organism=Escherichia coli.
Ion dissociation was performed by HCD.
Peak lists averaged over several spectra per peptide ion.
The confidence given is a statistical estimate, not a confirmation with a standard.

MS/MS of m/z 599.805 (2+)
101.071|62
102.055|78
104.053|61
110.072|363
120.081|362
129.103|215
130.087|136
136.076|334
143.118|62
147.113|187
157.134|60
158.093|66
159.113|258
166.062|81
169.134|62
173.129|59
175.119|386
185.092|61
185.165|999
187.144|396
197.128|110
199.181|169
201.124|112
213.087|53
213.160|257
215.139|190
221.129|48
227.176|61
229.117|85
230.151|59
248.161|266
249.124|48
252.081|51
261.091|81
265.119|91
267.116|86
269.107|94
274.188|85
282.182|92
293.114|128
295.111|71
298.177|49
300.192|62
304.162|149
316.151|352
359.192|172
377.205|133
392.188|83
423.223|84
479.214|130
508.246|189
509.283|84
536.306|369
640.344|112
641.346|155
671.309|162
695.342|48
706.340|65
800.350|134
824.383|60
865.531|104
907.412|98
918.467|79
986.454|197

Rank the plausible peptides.
IVSVEYMETK [99%]

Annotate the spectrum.
102.055 → immonium E
104.053 → immonium M
129.103 → y1-H2O+
130.087 → y1-NH3+
136.076 → immonium Y
147.113 → y1+
185.165 → a2+
213.160 → b2+
230.151 → y2-H2O+
248.161 → y2+
282.182 → b3-H2O+
300.192 → b3+
316.151 → internal-SVE
359.192 → y3-H2O+
377.205 → y3+
392.188 → internal-VEY
479.214 → internal-SVEY
508.246 → y4+
671.309 → y5+
800.350 → y6+
986.454 → y8+

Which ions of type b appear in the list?
b2 and b3.

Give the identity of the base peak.
The m/z 185.165 peak is a2+, meaning the first 2 residues (IV), charge 1+, minus CO.